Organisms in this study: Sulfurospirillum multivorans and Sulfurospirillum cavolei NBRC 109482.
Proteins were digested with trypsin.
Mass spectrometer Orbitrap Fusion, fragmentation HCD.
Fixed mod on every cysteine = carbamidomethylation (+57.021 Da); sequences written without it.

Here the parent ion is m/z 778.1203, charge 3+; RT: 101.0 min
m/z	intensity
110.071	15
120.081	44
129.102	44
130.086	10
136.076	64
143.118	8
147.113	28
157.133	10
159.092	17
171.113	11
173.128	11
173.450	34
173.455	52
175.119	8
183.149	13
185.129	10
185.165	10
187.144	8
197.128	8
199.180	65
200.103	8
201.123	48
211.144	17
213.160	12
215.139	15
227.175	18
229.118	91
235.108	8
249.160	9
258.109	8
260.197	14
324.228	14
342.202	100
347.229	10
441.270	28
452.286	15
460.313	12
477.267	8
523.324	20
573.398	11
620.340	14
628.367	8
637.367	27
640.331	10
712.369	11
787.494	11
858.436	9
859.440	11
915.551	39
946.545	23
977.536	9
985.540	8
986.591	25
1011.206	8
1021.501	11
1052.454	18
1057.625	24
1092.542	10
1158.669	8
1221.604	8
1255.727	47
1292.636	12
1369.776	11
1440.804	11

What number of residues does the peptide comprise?
Residues: 23.

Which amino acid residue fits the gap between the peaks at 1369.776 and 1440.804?
Delta = 71.028; match: alanine (A) (residue mass 71.037).

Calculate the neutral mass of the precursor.
2331.339 Da, from (m/z − 1.00728) × 3.

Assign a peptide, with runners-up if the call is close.
DLLVPLLQANPTAAGADVILSLK (confidence 0.99)

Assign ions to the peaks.
y(1) +K	147.113
y(2) +L	260.197
y(3) +S	347.229
y(4) +L	460.313
y(5) +I	573.398
y(7) +DV	787.494
y(9) +GA	915.551
y(10) +A	986.591
y(11) +A	1057.625
y(12) +T	1158.669
y(13) +P	1255.727
y(13)^2	628.367
y(14) +N	1369.776
y(15) +A	1440.804
y(19)^2	946.545
b(2) +DL	229.118
b(3) +L	342.202
b(4) +V	441.270
y(1)-18	129.102
y(1)-17	130.086
a(2)	201.123
internal PL-28	183.149
internal LV-28	185.165
internal VP	197.128
internal QA	200.103
internal PL	211.144
internal LV	213.160
internal PLL	324.228
internal PLLQ	452.286
internal PLLQA	523.324
internal PLLQAN	637.367
Probable co-eluting peptide: IIGDETDMYAQAYFAYDSKK (3+), giving b(2) 227.175, y(4) 477.267, y(5) 640.331, y(7) 858.436, y(8) 1021.501, y(9) 1092.542